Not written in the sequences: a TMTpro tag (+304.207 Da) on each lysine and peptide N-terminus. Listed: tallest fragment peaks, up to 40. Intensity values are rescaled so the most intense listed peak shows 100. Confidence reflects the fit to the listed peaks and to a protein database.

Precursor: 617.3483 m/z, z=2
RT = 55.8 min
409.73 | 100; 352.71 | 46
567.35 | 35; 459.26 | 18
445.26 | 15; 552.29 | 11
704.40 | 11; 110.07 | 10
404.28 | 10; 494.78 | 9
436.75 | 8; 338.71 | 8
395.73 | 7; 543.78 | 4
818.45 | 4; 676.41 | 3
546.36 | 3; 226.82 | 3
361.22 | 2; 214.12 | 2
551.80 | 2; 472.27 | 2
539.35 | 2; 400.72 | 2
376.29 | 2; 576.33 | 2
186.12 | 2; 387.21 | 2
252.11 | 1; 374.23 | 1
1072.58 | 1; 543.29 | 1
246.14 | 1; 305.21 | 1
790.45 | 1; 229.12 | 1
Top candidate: VYHNVANL - near certain
Molecular formula: C50[13C]7H89N13[15N]2O15
Measured neutral mass: 1232.682 Da
Identified fragments: 409.73 [b4++] | 567.35 [b2] | 459.26 [b5++] | 704.40 [b3] | 110.07 [imm. H] | 404.28 [b1] | 494.78 [b6++] | 818.45 [b4] | 676.41 [a3] | 214.12 [int. NV] | 551.80 [b7++] | 539.35 [a2] | 400.72 [b4-H2O++] | 376.29 [a1] | 186.12 [int. NV-CO] | 252.11 [int. HN] | 543.29 [b7-NH3++] | 246.14 [y2] | 305.21 [tag ion] | 790.45 [a4] | 229.12 [y2-NH3]

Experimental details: Digestion was done with trypsin. The instrument used was Orbitrap Fusion Lumos.